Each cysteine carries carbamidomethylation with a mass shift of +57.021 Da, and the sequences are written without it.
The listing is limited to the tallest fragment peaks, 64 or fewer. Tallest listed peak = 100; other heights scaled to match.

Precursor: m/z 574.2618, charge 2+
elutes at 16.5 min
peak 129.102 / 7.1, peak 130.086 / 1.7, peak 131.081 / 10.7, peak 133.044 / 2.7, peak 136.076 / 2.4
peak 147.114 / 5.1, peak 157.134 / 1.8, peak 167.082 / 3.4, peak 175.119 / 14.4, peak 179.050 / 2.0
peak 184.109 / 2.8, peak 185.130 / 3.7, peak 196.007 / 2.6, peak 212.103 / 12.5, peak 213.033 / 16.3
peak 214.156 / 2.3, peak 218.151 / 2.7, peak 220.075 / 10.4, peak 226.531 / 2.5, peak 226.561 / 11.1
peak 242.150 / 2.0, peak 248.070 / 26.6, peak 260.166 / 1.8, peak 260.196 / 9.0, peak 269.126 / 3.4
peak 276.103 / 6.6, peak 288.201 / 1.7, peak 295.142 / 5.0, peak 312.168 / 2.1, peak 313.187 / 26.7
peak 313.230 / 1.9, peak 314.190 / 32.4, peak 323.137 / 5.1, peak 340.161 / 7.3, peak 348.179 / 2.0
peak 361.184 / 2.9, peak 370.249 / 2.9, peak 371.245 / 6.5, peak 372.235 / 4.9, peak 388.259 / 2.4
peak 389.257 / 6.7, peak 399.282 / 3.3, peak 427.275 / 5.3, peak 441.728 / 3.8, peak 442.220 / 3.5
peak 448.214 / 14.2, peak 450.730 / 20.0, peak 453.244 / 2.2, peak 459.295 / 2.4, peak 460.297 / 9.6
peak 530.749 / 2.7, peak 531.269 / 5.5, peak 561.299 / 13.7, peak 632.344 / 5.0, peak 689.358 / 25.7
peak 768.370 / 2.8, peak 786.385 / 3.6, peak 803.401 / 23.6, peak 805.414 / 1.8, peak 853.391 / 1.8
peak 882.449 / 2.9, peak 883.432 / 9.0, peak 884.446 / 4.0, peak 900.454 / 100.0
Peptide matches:
1) SCPNGAISGER (confidence 0.99)
Mods: only the fixed ones
Formula: C44H74N16O18S
Precursor error: +0.2 ppm
Intensity explained: 57%
Cleavages seen: 8 of 10
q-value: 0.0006
Species: Fervidobacterium changbaicum
Precursor neutral mass: 1146.509 Da
Marked peaks: 900.454 [y9], 248.070 [b2], 689.358 [y7], 803.401 [y8], 450.730 [y9++], 175.119 [y1], 448.214 [y4], 561.299 [y5], 212.103 [internal-PN], 220.075 [a2], 883.432 [y9-NH3], 340.161 [internal-PNGA], 441.728 [y9-H2O++], 185.130 [internal-AI], 442.220 [y9-NH3++], 269.126 [internal-PNG], 361.184 [y3], 882.449 [y9-H2O], 184.109 [internal-PN-CO], 530.749 [y10++], 133.044 [immonium C(cam)], 453.244 [internal-PNGAI], 242.150 [internal-GAI], 157.134 [internal-AI-CO]

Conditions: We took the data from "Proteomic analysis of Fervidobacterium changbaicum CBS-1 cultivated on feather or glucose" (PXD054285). The analysed material came from Fervidobacterium changbaicum. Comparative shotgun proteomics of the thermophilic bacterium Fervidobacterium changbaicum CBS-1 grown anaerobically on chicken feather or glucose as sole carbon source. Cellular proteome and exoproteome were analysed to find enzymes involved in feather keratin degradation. Sample details: strain: CBS-1; genome: CP026721. Enzyme: trypsin. Instrument: Orbitrap Exploris 480.